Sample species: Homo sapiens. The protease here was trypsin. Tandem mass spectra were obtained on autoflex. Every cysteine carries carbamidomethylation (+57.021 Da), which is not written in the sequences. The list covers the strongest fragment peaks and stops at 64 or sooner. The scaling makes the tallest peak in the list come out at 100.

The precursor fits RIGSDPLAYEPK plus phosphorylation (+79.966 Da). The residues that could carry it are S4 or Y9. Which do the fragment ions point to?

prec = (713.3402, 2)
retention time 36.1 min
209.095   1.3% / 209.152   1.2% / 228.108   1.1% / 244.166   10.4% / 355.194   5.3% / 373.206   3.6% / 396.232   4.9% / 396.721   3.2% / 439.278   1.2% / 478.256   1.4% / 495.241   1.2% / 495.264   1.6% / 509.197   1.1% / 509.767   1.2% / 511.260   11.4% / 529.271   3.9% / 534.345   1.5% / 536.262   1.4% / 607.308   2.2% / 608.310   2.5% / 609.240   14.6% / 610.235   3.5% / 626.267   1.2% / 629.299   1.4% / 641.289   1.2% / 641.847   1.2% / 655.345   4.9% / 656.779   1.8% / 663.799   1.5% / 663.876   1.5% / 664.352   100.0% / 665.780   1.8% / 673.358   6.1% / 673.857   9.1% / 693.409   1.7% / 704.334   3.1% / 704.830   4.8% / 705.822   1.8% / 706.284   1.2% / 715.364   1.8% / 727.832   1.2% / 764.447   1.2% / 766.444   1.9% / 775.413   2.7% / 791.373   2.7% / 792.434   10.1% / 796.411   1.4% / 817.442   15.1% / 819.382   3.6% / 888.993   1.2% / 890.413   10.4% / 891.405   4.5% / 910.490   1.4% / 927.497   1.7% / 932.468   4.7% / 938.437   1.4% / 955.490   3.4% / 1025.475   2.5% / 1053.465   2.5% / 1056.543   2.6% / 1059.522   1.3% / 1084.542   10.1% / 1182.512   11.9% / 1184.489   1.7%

site: S4 | peptide: RIGS[Phospho]DPLAYEPK. Compatible with b5 at 609.240, y7 at 817.442 and b8 at 890.413: S4. Not compatible: Y9.

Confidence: confident, 99%
Fragment assignments: precursor-H3PO4 2+ = 664.352 | y7 = 817.442 | b5 = 609.240 | b10 = 1182.512 | b5-H3PO4 = 511.260 | y2 = 244.166 | b8 = 890.413 | b8-H3PO4 = 792.434 | b10-H3PO4 = 1084.542 | y3-H2O = 355.194 | b4-H3PO4 = 396.232 | precursor-NH3 2+ = 704.830 | y8 = 932.468 | y3 = 373.206 | b7 = 819.382 | b9-H3PO4 = 955.490 | b8-H3PO4 2+ = 396.721 | precursor-H2O 2+ = 704.334 | a7 = 791.373 | b9 = 1053.465 | a9 = 1025.475 | b6-H3PO4 = 608.310 | y5 = 607.308 | b9-H3PO4 2+ = 478.256 | y4 = 536.262 | b6 = 706.284